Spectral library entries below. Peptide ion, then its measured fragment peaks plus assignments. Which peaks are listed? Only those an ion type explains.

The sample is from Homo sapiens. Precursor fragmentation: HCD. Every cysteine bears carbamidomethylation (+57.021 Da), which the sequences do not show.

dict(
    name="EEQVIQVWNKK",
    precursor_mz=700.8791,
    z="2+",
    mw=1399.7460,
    mz=np.array([101.07,102.06,129.10,130.09,147.11,159.09,231.10,241.08,259.09,275.21,341.22,369.14,387.15,389.25,468.21,486.22,563.33,575.33,581.30,674.40,691.87,802.46,915.54,1014.61]),
    ab=np.array([0.62,0.16,0.69,0.16,0.35,0.11,0.22,0.32,0.13,0.13,0.27,1.00,0.62,0.24,0.33,0.21,0.24,0.43,0.12,0.24,0.39,0.48,0.74,0.35]),
    ann=["immonium Q","a(1)","y(1)-H2O","y(1)-NH3","y(1)","immonium W","a(2)","b(2)-H2O","b(2)","y(2)","internal QVI","b(3)-H2O","b(3)","y(3)","b(4)-H2O","b(4)","y(9)-NH3^2","y(4)","b(5)-H2O","y(5)","prec-H2O^2","y(6)","y(7)","y(8)"]
)
Posterior probability: 99%

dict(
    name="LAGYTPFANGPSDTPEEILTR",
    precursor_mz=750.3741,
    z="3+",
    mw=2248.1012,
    mz=np.array([102.06,120.08,136.08,157.13,171.11,175.12,185.13,187.14,197.13,199.11,199.18,215.14,217.13,227.10,227.18,242.15,245.13,316.17,356.14,357.14,389.25,393.17,417.21,429.24,488.25,502.34,631.37,706.34,744.37,857.47,863.42,1073.55]),
    ab=np.array([0.05,0.37,0.60,0.17,0.04,0.28,0.28,0.10,0.05,0.11,0.05,0.10,0.05,0.14,0.05,0.13,0.06,0.05,0.06,0.05,0.10,0.06,0.05,0.51,0.05,0.05,0.18,0.05,0.17,1.00,0.16,0.06]),
    ann=["immonium E","immonium F","immonium Y","a(2)","internal TP-CO","y(1)","b(2)","internal LT-CO","internal LT-H2O","internal TP","internal IL-CO","internal LT","internal PF-CO","internal PE","internal IL","b(3)","internal PF","internal PFA","internal PEE","internal GPSD","y(3)","internal AGYT","internal TPFA","y(7)^2","b(5)-H2O","y(4)","y(5)","y(13)-NH3^2","prec-H2O^3","y(7)","y(16)-H2O^2","y(9)"]
)
Posterior probability: 99%

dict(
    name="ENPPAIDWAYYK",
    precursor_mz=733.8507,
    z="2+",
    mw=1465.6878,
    mz=np.array([102.06,129.10,130.09,136.08,141.10,147.11,159.09,169.10,216.10,226.08,227.07,244.09,266.15,310.18,323.13,373.15,379.23,397.21,420.19,473.24,494.26,544.28,563.78,612.31,654.33,730.35,845.38,958.47,1029.50,1126.56,1223.61]),
    ab=np.array([0.06,0.11,0.08,0.20,0.03,0.20,0.04,0.06,0.03,0.16,0.04,0.22,0.08,0.24,0.04,0.04,0.06,0.04,0.03,0.07,0.09,0.05,0.24,1.00,0.04,0.11,0.14,0.10,0.11,0.33,0.14]),
    ann=["a(1)","y(1)-H2O","y(1)-NH3","immonium Y","internal PA-CO","y(1)","immonium W","internal PA","a(2)","b(2)-H2O","b(2)-NH3","b(2)","internal PPA","y(2)","b(3)-H2O","internal DWA","internal PPAI","internal PAID","b(4)-H2O","y(3)","internal PPAID","y(4)","y(9)^2","y(10)^2","internal PAIDWA","y(5)","y(6)","y(7)","y(8)","y(9)","y(10)"]
)
Posterior probability: 99%